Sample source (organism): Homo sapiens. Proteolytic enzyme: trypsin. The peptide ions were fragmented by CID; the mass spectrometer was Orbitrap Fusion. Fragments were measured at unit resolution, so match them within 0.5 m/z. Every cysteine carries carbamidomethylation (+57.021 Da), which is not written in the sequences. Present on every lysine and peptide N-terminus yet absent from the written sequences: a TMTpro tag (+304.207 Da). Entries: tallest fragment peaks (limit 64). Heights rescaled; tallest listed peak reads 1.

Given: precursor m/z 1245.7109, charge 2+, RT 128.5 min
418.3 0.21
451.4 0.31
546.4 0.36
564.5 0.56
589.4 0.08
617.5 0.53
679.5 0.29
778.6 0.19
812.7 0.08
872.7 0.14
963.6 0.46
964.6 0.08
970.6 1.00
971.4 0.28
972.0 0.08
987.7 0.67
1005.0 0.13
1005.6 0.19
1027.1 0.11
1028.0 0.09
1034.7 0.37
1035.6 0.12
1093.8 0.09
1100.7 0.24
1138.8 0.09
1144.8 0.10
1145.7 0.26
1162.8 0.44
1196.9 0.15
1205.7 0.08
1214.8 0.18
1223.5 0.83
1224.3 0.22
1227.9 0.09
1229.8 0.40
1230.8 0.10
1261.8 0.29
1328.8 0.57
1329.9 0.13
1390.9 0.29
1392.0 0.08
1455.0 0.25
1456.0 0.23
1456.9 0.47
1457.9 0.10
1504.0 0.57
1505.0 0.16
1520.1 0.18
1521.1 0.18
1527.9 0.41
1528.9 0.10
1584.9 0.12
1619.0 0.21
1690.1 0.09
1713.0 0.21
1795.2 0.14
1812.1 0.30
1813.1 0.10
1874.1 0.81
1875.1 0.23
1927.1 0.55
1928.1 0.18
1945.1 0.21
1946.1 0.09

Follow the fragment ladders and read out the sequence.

The uncharged mass of the precursor at m/z 1245.7109 (2+) is 2489.407 Da.

The y series goes from the C-terminus, and its starting value is water plus a proton (19.018):
y1 451.4: +432.4 = K(+304.21)
y2 564.5: +113.1 = L/I
y3 679.5: +115.0 = D
y4 778.6: +99.1 = V
y6 963.6: +185.0 = a gap that fits A + N, or G + Q (order open)
y7 1034.7: +71.1 = A
y8 1162.8: +128.1 = Q
y9 1261.8: +99.0 = V
y10 1390.9: +129.1 = E
y11 1504.0: +113.1 = L/I
y12 1619.0: +115.0 = D
y13 1690.1: +71.1 = A
y15 1874.1: +184.0 = a gap that fits A + L/I, or P + S (order open)
y16 1945.1: +71.0 = A
Remaining mass between the last y ion and MH+: 545.3 = a gap that fits L/I + Q, after taking off the terminal +304.21 (order open)

With a proton (1.007) as the starting point, the b ladder from the N-terminus reads:
b1 418.3: +417.3 = L/I with the terminal +304.21
b2 546.4: +128.1 = Q
b3 617.5: +71.1 = A
b? 872.7: +255.2 = a gap that fits R + V (order open)
b? 987.7: +115.0 = D
b? 1100.7: +113.0 = L/I
b? 1229.8: +129.1 = E
b? 1328.8: +99.0 = V
b? 1456.9: +128.1 = Q
b? 1527.9: +71.0 = A
b? 1584.9: +57.0 = G
b? 1713.0: +128.1 = Q
b? 1812.1: +99.1 = V
b? 1927.1: +115.0 = D
Last b ion to MH+ minus water: 545.3 = a gap that fits K(+304.21) + L/I (order open)

These singly charged ions give only part of the sequence: LQA{184.0}ADLEVQAGQVDLK. L stands for leucine or isoleucine, which have the same mass.

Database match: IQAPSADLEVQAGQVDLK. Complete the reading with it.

PS accounts for the 184.0 gap (calc. 184.085).
Whole peptide: calculated 2489.399 Da, measured 2489.407.

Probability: 0.99
Ions assigned: 418.3 (b(1)); 451.4 (y(1)); 546.4 (b(2)); 564.5 (y(2)); 589.4 (a(3)); 617.5 (b(3)); 679.5 (y(3)); 778.6 (y(4)); 872.7 (b(6)); 963.6 (y(6)); 964.6 (y(6) M+1); 970.6 (b(7)-NH3); 987.7 (b(7)); 1034.7 (y(7)); 1035.6 (y(7) M+1); 1100.7 (b(8)); 1144.8 (y(8)-H2O); 1145.7 (y(8)-NH3); 1162.8 (y(8)); 1229.8 (b(9)); 1230.8 (b(9) M+1); 1261.8 (y(9)); 1328.8 (b(10)); 1329.9 (b(10) M+1); 1390.9 (y(10)); 1392.0 (y(10) M+1); 1456.9 (b(11)); 1457.9 (b(11) M+1); 1504.0 (y(11)); 1505.0 (y(11) M+1); 1527.9 (b(12)); 1528.9 (b(12) M+1); 1584.9 (b(13)); 1619.0 (y(12)); 1690.1 (y(13)); 1713.0 (b(14)); 1812.1 (b(15)); 1813.1 (b(15) M+1); 1874.1 (y(15)); 1875.1 (y(15) M+1); 1927.1 (b(16)); 1945.1 (y(16)); 1946.1 (y(16) M+1)